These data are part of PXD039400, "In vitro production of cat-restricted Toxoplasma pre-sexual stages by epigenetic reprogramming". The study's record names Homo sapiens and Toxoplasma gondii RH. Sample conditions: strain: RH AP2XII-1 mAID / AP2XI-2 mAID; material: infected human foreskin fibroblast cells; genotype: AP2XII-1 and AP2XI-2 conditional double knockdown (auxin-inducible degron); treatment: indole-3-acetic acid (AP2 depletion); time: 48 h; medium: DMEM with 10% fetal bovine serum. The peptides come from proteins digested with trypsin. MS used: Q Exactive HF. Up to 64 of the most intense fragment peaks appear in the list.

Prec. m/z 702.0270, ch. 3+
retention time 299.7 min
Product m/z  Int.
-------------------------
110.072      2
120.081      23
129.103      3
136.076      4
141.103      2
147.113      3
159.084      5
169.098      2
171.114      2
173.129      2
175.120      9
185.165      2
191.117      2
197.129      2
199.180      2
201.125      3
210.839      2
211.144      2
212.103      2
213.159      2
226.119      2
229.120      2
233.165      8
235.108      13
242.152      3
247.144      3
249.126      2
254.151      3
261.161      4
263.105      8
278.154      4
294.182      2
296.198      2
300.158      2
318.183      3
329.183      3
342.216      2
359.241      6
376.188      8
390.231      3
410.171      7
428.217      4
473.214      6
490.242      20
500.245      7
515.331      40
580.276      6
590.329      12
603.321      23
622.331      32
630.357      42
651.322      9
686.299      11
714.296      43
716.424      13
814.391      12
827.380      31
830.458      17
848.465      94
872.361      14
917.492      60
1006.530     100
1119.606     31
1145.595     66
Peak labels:
y1 +R: 175.120
y3 +LA: 359.241
y5 +GV: 515.331
y6 +D: 630.357
y8 +FA: 848.465
y10 +SA: 1006.530
y11 +L: 1119.606
b5: 428.217
b7 +EE: 686.299
b9 +GE: 872.361
y3-NH3: 342.216
y8-H2O: 830.458
internal AP-CO: 141.103
internal AP: 169.098
internal LS-CO: 173.129
internal VL-CO: 185.165
internal LS: 201.125
internal VL: 213.159
internal GEI: 300.158
immonium F: 120.081
Peptide candidates: {"SAPATEEGEILSAFADGVLAR": 0.99}
Backbone bonds with an ion: 10 of 20
Source protein: Uncharacterized protein (BN1205_001400, B6KHM9)
Taxon: Toxoplasma gondii
Observed mass: 2103.059 Da
Residues whose order the peaks leave open: S1-T5, G8-E9, S12-A13, F14-A15, G17-V18, L19-A20